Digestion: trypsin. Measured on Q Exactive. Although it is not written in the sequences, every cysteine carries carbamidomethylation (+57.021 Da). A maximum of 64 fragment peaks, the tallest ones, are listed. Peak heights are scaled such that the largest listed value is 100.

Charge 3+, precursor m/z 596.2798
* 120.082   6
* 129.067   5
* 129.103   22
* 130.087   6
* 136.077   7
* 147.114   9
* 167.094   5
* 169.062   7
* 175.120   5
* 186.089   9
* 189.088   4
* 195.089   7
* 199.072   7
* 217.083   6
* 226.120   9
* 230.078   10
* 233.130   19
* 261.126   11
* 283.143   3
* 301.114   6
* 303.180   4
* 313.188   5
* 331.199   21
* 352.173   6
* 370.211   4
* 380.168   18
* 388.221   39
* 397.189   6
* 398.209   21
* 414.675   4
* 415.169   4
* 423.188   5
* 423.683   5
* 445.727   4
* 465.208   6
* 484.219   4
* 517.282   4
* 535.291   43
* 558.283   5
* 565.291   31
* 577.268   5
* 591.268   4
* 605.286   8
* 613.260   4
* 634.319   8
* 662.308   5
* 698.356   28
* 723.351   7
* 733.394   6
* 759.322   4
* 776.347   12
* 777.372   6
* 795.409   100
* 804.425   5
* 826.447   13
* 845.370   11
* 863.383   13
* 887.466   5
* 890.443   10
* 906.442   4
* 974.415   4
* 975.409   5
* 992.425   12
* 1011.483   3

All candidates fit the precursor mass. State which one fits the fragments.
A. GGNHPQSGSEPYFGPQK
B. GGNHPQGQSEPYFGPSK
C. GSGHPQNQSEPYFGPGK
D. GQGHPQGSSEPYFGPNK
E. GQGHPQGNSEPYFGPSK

E - GQGHPQGNSEPYFGPSK.

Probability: 99%
Assignments: y7+ (795.409), y5+ (535.291), y4+ (388.221), y6+ (698.356), y1-H2O+ (129.103), y3+ (331.199), y7++ (398.209), int PY-CO (233.130), b4+ (380.168), b9+ (863.383), b8+ (776.347), b10+ (992.425), int PY (261.126), b9-H2O+ (845.370), b2+ (186.089), int PQ (226.120), y1+ (147.114), b6+ (605.286), int SE-H2O (199.072), b2-NH3+ (169.062), int GH (195.089), Y immonium (136.077), a4+ (352.173), int PQGN (397.189), int SE (217.083), F immonium (120.082), y1-NH3+ (130.087), b9-NH3++ (423.683), b7+ (662.308), int GH-CO (167.094), b9-H2O++ (423.188), b10-NH3+ (975.409), y3-H2O+ (313.188), y4-H2O+ (370.211), y8-H2O+ (906.442), b10-H2O+ (974.415), int PQGNSE (613.260), int PQGNS (484.219), b8-NH3+ (759.322), int SE-CO (189.088), y5-H2O+ (517.282), int PQG (283.143), y9+ (1011.483)